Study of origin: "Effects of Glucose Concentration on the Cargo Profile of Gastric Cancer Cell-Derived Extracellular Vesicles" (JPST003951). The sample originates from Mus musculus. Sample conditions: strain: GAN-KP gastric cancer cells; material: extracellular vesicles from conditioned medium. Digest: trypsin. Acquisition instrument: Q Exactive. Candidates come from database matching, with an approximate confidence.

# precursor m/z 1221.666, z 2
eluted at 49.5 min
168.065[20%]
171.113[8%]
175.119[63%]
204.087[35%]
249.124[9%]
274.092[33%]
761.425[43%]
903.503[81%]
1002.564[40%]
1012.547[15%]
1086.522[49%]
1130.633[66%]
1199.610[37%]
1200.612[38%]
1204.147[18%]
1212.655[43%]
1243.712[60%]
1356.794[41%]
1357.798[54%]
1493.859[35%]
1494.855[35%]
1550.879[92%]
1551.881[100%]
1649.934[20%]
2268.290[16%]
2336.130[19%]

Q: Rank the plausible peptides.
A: VAFTGSTEVGHLIQVAAGSSNLKR (very high, 99%)

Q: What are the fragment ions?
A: 1551.881 -> y15+ isotope, 1550.879 -> y15+, 903.503 -> y9+, 1130.633 -> y11+, 175.119 -> y1+, 1243.712 -> y12+, 1357.798 -> y13+ isotope, 1086.522 -> b11+, 761.425 -> y7+, 1212.655 -> parent-H2O++, 1356.794 -> y13+, 1002.564 -> y10+, 1200.612 -> b12+ isotope, 1199.610 -> b12+, 1494.855 -> y14+ isotope, 1493.859 -> y14+, 1649.934 -> y16+, 1012.547 -> y20++, 249.124 -> internal FT, 171.113 -> b2+